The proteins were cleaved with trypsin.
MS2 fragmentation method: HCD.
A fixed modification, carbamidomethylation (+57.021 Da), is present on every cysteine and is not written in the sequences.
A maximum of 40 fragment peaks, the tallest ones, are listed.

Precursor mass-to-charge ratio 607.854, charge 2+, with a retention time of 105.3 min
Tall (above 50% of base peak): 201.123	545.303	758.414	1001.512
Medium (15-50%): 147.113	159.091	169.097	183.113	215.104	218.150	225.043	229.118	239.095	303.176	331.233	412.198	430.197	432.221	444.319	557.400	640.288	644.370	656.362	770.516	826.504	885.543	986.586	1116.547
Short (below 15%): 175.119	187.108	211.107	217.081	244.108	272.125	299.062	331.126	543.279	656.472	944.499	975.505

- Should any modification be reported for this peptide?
  Negative.

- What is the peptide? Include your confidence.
  EVTDNVLLIAK
Certainty: very high

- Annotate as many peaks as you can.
  y1 147.113, y2 218.150, y3 331.233, y4 444.319, y5 557.400, y6 656.472, y7 770.516, y8 885.543, y9 986.586, b2 229.118, b2-H2O 211.107, b6-H2O 640.288, a2 201.123, internal TDN 331.126
Apparently also in the isolation window: VDGWNVLEQR [z=2] - y1 175.119, b2 215.104, b3 272.125, y2 303.176, y3 432.221, y4 545.303, y5 644.370, y6 758.414, y7 944.499, y8 1001.512, y9 1116.547